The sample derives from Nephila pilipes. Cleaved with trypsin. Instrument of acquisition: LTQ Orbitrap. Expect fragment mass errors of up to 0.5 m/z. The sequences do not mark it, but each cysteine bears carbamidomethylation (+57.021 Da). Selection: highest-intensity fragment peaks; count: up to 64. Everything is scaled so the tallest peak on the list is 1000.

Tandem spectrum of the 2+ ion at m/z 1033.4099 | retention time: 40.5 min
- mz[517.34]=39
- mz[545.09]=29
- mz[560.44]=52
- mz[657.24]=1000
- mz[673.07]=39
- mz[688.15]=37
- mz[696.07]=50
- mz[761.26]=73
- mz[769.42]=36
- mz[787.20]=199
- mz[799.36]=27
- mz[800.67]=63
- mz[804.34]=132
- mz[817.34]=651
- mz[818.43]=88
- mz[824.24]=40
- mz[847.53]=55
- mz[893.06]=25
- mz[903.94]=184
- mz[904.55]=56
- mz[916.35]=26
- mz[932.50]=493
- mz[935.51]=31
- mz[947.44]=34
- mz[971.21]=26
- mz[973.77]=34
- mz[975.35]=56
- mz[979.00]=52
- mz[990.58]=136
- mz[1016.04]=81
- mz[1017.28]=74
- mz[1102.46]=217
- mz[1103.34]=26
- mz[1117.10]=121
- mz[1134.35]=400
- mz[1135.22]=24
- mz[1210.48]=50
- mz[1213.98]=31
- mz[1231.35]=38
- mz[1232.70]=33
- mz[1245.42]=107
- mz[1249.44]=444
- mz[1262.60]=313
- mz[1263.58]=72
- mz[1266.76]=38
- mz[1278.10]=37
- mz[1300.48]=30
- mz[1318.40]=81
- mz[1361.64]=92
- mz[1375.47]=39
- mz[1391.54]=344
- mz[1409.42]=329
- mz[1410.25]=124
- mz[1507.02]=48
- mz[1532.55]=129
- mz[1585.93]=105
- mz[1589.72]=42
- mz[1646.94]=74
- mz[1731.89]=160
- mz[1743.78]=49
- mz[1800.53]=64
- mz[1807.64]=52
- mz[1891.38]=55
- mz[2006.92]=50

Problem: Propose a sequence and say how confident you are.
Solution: CVCGGGNVCGIDCPPQCR [99%]

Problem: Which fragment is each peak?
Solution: 657.24: y_5, 817.34: y_6, 932.50: y_7, 1249.44: b_12, 1134.35: b_11, 1391.54: b_13-H2O, 1409.42: b_13, 1262.60: y_10, 1102.46: y_9, 787.20: b_8-NH3, 903.94: y_16++, 1731.89: b_16, 804.34: b_8, 1532.55: y_13, 1410.25: b_13 13C, 1245.42: y_10-NH3, 1361.64: y_11, 818.43: y_6 13C, 1263.58: y_10 13C, 560.44: y_4, 1589.72: y_14, 1231.35: b_12-H2O, 688.15: b_7-NH3, 947.44: b_9-NH3, 799.36: y_6-H2O, 1103.34: y_9 13C, 1135.22: b_11 13C